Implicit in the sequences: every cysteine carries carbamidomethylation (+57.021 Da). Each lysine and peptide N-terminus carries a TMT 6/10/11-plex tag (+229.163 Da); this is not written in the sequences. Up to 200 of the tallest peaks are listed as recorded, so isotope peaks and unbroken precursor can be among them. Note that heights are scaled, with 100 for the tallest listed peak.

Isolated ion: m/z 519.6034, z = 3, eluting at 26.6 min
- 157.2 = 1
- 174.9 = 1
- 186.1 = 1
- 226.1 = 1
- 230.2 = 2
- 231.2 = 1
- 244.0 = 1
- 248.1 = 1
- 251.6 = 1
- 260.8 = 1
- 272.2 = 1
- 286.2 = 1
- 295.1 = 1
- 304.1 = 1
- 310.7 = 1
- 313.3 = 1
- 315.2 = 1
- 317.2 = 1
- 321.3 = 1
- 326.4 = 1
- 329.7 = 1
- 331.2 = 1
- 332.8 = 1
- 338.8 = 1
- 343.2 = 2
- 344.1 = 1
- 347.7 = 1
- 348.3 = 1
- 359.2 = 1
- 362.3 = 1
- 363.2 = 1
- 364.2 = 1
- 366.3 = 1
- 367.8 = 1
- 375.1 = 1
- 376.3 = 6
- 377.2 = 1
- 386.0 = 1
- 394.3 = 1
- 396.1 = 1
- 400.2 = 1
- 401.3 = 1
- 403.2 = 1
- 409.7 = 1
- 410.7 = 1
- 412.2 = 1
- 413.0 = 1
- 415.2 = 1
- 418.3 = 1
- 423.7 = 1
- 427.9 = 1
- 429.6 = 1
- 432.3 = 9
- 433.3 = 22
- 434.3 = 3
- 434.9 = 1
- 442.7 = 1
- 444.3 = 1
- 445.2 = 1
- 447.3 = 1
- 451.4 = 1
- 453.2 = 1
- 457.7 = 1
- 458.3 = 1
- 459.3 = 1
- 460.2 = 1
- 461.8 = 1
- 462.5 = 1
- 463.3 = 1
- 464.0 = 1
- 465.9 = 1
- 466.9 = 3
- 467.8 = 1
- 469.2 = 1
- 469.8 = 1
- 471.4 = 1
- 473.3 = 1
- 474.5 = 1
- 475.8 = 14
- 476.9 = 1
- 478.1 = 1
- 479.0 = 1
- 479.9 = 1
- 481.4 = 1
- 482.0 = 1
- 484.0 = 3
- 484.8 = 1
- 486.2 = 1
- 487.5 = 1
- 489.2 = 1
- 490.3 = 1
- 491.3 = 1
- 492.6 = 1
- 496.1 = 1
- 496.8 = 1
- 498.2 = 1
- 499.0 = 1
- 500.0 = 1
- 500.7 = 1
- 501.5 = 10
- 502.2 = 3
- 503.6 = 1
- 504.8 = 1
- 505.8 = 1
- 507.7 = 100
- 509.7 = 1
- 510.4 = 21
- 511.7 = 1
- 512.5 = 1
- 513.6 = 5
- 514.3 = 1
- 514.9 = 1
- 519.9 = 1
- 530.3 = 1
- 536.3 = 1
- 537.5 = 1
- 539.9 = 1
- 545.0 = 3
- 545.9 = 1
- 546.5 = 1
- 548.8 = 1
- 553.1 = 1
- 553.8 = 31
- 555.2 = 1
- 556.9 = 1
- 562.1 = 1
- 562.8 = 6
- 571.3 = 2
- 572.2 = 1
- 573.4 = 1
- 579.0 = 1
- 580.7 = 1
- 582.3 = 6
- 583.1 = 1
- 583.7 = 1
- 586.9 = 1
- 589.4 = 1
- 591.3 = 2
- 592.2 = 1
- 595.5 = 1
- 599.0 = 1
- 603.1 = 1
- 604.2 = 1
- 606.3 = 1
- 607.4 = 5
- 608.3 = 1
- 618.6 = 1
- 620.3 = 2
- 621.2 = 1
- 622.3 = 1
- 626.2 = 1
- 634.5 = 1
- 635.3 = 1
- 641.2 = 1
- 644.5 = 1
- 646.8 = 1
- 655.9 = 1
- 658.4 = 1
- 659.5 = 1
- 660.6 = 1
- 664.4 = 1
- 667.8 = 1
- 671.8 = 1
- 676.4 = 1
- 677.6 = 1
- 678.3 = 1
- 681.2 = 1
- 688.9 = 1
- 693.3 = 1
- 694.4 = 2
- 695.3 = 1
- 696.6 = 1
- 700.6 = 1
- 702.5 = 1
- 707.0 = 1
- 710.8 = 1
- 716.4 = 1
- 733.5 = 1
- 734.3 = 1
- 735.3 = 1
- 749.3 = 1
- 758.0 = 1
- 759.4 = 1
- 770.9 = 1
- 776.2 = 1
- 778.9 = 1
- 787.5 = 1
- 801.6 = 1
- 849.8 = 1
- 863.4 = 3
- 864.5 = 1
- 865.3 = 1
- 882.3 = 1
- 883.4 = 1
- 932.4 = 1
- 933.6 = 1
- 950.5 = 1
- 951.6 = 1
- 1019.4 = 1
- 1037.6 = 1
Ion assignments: 376.3 y1 +K, 433.3 y2 +G, 607.4 y4 +SS, 863.4 b6, 432.3 b6++, 475.8 b7++ +S, 562.8 b9++ +SS, 466.9 b7-H2O++, 510.4 b8-H2O++, 553.8 b9-H2O++, 582.3 b10-H2O++, 513.6 precursor-H2O+++, 377.2 y1 13C, 434.3 y2 13C, 608.3 y4 13C, 864.5 b6 13C
Assignment: STAMNESSSGK
Confidence in the match: 0.90
Modified residues: only the fixed ones; Chemical formula: C57[13C]8H111N15[15N]2O24S; Mass error: -2.2 ppm; Share of listed intensity explained: 43%; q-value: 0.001

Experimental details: The sample originates from Homo sapiens. Protein digestion was performed with trypsin. Instrument: Orbitrap Fusion Lumos (fragmentation by CID). Fragment tolerance: 0.5 m/z.